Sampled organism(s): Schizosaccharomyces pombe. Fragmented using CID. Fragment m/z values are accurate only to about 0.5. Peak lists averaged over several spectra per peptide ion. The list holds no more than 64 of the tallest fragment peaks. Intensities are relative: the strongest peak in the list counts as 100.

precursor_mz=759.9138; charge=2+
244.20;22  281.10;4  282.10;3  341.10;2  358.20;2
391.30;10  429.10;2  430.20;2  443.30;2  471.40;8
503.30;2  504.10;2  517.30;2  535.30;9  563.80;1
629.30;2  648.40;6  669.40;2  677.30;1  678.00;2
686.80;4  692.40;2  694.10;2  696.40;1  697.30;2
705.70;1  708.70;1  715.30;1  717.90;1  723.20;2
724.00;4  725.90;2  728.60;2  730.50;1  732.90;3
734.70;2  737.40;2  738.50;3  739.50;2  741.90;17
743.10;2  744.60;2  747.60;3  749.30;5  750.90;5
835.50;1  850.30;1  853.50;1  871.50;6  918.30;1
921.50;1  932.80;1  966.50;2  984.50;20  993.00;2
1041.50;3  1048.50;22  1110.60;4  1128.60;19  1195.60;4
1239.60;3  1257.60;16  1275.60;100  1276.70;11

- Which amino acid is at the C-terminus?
  Glutamine (Q).

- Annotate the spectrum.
  m/z 244.20: y2 +PQ
m/z 391.30: y3 +F
m/z 535.30: y5 +GS
m/z 648.40: y6 +I
m/z 749.30: y7 +T
m/z 1048.50: y10 +PTT
m/z 1195.60: y11 +F
m/z 471.40: b4
m/z 669.40: b6 +PT
m/z 871.50: b8 +TT
m/z 984.50: b9 +I
m/z 1041.50: b10 +G
m/z 1128.60: b11 +S
m/z 1275.60: b12 +F
m/z 1110.60: b11-H2O
m/z 1257.60: b12-H2O
m/z 750.90: precursor-H2O(2+)
m/z 1276.70: b12 M+1

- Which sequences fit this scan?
  LPLFPTTTIGSFPQ (99%)

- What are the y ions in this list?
  y2, y3, y5, y6, y7, y10 and y11.

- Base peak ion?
  The peak at m/z 1275.60 is the ion b12, which here means the first 12 residues (LPLFPTTTIGSF), charge 1+.